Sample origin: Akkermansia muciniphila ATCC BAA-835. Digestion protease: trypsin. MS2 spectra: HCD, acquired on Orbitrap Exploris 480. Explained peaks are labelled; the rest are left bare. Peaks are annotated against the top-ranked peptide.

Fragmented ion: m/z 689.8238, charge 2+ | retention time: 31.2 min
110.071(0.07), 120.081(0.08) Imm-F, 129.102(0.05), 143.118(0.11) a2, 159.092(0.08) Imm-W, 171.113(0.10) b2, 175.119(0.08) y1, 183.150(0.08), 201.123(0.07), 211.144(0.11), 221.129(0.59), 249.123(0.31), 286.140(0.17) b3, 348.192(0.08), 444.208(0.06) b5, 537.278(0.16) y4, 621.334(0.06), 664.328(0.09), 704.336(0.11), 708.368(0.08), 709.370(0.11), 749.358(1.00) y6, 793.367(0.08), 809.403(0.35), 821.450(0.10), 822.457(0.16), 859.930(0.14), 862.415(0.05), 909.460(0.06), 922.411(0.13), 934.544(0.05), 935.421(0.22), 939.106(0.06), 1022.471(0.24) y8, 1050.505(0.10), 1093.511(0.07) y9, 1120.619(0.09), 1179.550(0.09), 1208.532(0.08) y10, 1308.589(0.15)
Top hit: GLDASWPDTNFR
ID confidence: almost certain
Could also be: none
Modified residues: none
Molecular formula: C61H87N17O20
Monoisotopic mass: 1377.6313 Da
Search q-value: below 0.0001
Protein match: PDZ domain-containing protein (Amuc_2107, B2UPN8)
Neutral mass: 1377.633 Da